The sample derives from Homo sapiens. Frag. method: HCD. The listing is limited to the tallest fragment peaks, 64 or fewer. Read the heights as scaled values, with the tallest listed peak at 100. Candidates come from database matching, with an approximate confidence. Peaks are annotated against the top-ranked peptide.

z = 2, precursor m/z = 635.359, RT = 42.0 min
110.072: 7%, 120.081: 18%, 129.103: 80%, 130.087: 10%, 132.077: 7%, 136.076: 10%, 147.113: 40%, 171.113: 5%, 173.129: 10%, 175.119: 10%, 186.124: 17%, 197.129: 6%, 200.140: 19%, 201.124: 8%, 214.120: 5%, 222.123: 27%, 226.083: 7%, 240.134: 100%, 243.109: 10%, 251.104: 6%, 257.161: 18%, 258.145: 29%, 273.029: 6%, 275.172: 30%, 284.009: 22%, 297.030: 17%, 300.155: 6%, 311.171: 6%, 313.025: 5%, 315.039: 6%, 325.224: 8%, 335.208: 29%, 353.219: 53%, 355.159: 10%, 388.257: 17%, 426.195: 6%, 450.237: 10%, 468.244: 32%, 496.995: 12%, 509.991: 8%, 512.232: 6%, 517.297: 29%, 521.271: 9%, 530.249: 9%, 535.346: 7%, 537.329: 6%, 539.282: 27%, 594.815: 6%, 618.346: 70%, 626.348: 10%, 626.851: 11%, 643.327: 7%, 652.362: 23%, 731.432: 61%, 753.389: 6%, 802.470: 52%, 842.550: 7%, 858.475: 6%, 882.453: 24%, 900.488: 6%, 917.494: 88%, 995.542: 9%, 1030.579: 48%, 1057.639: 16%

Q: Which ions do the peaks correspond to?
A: y1-H2O 129.103 | y1-NH3 130.087 | y1 147.113 | b2-H2O 222.123 | b2 240.134 | y2-H2O 257.161 | y2-NH3 258.145 | y2 275.172 | int. IDA 300.155 | a3 325.224 | b3-H2O 335.208 | b3 353.219 | y3 388.257 | b4-H2O 450.237 | b4 468.244 | y4 517.297 | b5-H2O 521.271 | b5 539.282 | y5 618.346 | prec-H2O++ 626.348 | prec-H2O++ M+1 626.851 | b6 652.362 | y6 731.432 | y7 802.470 | b8 882.453 | y8 917.494 | b9 995.542 | y9 1030.579

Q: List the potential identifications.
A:
* (-17.03)-QKIDALTEIQK [99%]

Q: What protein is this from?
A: Kinesin-like protein KIF2B (KIF2B, Q8N4N8), residues 647 to 657.

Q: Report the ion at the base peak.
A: Identity of m/z 240.134: b2 - the first 2 residues (QK), charge 1+.

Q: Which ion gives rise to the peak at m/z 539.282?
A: That's b5 at m/z 539.282, in other words the first 5 residues (QKIDA), charge 1+.